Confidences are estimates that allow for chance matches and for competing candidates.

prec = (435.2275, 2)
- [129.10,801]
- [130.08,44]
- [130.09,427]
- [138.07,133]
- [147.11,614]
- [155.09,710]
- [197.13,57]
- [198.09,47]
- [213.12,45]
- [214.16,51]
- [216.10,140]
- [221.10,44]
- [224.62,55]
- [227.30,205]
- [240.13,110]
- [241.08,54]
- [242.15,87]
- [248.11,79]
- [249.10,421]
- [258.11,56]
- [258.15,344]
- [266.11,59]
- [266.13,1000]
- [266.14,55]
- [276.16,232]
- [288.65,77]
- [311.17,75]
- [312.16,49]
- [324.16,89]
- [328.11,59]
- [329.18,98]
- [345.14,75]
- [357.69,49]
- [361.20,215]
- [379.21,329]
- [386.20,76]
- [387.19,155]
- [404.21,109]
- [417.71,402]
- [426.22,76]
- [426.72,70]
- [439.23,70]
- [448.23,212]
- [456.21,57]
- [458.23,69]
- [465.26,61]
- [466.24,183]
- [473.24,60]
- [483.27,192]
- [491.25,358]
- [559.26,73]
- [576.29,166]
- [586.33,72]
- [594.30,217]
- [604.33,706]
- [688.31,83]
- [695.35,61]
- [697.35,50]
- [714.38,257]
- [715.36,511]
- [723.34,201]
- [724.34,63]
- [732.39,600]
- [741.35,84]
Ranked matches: {"HQLSQEK": "about even", "HQISQEK": "about even"}
Annotation (first sequence): 266.13 [b2], 129.10 [y1-H2O], 604.33 [y5], 147.11 [y1], 732.39 [y6], 715.36 [y6-NH3], 130.09 [y1-NH3], 249.10 [b2-NH3], 491.25 [y4], 258.15 [y2-H2O], 379.21 [b3], 714.38 [y6-H2O], 276.16 [y2], 594.30 [b5], 361.20 [b3-H2O], 448.23 [b4-H2O], 723.34 [b6], 466.24 [b4], 576.29 [b5-H2O], 387.19 [y3-NH3], 216.10 [internal SQ], 404.21 [y3], 329.18 [internal QLS], 242.15 [internal QL], 248.11 [b2-H2O], 288.65 [b5-H2O 2+], 386.20 [y3-H2O], 426.22 [precursor-H2O 2+], 345.14 [internal SQE], 311.17 [internal QLS-H2O], 586.33 [y5-H2O], 426.72 [precursor-NH3 2+], 458.23 [internal LSQE], 695.35 [a6], 473.24 [y4-H2O], 258.11 [internal QE], 224.62 [b4-H2O 2+], 214.16 [internal QL-CO], 357.69 [y6-H2O 2+], 198.09 [internal SQ-H2O]

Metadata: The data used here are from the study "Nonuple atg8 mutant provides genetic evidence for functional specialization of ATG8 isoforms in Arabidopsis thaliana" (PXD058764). Organism: Arabidopsis thaliana. The sample: strain: Col-0; material: seedlings, 7-day-old; extract: streptavidin pull-down of biotinylated proteins, on-bead trypsin digest. The digest was prepared with trypsin. Spectra were recorded on Orbitrap Exploris 480 using HCD fragmentation.